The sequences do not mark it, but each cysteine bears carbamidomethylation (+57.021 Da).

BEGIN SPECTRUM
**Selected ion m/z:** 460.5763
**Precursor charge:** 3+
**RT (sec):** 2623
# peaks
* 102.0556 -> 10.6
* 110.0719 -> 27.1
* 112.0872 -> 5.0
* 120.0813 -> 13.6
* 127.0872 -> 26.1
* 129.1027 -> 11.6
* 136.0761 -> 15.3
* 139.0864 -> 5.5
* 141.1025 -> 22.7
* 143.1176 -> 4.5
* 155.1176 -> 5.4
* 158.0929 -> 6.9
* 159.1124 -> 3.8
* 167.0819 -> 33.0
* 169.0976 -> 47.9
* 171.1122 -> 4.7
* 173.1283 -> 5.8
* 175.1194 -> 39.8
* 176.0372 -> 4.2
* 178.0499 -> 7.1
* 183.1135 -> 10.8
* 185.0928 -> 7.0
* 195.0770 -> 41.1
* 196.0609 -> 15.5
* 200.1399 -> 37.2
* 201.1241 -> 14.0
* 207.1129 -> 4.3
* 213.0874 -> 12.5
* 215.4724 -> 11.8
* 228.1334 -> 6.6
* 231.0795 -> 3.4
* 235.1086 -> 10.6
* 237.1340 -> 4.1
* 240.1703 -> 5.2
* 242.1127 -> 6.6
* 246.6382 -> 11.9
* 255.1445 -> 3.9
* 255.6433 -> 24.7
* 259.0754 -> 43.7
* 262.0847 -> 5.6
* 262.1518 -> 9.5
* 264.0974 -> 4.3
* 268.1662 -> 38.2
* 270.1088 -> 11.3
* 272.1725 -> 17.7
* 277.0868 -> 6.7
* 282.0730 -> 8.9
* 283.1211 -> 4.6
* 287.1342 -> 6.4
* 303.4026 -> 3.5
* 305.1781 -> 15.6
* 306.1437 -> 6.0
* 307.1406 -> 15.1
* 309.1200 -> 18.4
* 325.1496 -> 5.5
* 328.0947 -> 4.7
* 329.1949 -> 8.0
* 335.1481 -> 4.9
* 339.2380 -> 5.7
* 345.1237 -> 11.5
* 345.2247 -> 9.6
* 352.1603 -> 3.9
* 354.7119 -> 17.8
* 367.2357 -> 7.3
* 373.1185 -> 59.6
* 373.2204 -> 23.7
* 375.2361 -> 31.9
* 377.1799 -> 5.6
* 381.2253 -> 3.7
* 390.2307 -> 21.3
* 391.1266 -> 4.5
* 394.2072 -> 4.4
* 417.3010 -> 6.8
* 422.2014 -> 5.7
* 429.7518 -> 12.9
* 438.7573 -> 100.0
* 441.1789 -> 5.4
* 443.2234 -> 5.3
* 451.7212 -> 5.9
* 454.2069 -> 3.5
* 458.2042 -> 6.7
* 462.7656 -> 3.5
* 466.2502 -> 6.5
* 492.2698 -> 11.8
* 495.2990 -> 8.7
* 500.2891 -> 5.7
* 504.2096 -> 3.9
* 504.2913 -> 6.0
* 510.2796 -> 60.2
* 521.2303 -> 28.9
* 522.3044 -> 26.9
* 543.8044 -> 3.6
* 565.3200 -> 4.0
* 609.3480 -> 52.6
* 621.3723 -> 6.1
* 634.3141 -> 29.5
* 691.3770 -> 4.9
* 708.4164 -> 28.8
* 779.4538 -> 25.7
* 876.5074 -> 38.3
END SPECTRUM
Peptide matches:
* EM[Oxidation]NLPAVVHTPR (0.99)
Modifications: oxidation on M2
Molecular formula: C59H98N18O18S
Monoisotopic mass: 1378.7027 Da
Error: +3.1 ppm
Cleavages seen: 10 of 11
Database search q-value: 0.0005
Observed mass: 1378.707 Da
Ion assignments:
438.7573,y8++
510.2796,y4
373.1185,b3-H2O
609.3480,y5
169.0976,internal PA
259.0754,b2-H2O
175.1194,y1
876.5074,y8
268.1662,internal PAV
200.1399,internal NL-CO
708.4164,y6
110.0719,immonium H
779.4538,y7
255.6433,y4++
373.2204,y3
141.1025,internal PA-CO
390.2307,y7++
354.7119,y6++
272.1725,y2
305.1781,y5++
429.7518,y8-H2O++
213.0874,b2-CH4SO
246.6382,y4-H2O++
492.2698,y4-H2O
102.0556,a1
495.2990,y9++
367.2357,internal PAVV
158.0929,y1-NH3
277.0868,b2
228.1334,internal NL
504.2913,internal PAVVH
262.0847,internal M[Oxidation]N
112.0872,immonium R-NH3
171.1122,internal AV
143.1176,internal AV-CO
391.1266,b3
237.1340,internal VH
504.2096,b4
255.1445,y2-NH3
381.2253,y7-H2O++
543.8044,y10-NH3++

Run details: The sample material stems from Methanococcus maripaludis. Cell pellets lysed in urea/thiourea, reduced with DTT, alkylated with iodoacetamide, trypsin digested, ZipTip C18 desalted; nanoLC on Acclaim PepMap C18 with label-free DDA on a Q Exactive HF via NanoMate. Sample conditions: strain: JJ (DSM 2067); genome: CP026606; material: cells; medium: McSe medium. Digestion was done with trypsin. Fragmentation used: HCD.